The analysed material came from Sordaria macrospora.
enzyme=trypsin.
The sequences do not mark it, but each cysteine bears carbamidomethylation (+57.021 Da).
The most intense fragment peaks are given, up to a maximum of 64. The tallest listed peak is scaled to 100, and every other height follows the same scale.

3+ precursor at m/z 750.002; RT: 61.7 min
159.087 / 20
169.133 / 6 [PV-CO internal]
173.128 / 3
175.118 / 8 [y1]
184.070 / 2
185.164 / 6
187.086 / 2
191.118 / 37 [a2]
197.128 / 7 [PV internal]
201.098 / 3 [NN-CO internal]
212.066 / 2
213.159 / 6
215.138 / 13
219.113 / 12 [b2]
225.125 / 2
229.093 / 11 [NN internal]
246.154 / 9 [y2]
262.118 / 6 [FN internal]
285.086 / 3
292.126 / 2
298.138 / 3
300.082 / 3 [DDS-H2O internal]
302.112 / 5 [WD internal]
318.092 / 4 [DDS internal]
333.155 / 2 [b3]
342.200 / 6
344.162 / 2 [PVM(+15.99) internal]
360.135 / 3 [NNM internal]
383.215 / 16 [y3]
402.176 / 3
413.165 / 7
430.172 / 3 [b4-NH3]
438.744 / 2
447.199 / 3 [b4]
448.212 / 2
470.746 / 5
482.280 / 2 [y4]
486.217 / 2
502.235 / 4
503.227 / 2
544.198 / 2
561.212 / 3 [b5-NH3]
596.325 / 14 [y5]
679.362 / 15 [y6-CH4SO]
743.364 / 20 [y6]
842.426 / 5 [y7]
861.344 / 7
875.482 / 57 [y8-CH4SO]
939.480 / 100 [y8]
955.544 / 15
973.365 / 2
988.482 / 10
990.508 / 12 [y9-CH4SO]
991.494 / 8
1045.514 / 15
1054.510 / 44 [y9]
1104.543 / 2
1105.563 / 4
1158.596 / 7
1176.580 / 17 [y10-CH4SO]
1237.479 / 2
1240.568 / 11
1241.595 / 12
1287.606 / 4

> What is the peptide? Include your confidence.
AFNNMDDSLWDPVM(+15.99)NVHAR (99%)

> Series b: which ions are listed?
b2, b3 and b4.

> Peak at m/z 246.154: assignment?
The ion y2 accounts for m/z 246.154: the last 2 residues (AR), charge 1+.

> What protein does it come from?
Peroxisomal hydratase-dehydrogenase-epimerase (SMACR_09269, A0A8S8ZHD1), residues 401 to 419.

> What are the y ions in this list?
y1, y2, y3, y4, y5, y6, y7, y8 and y9.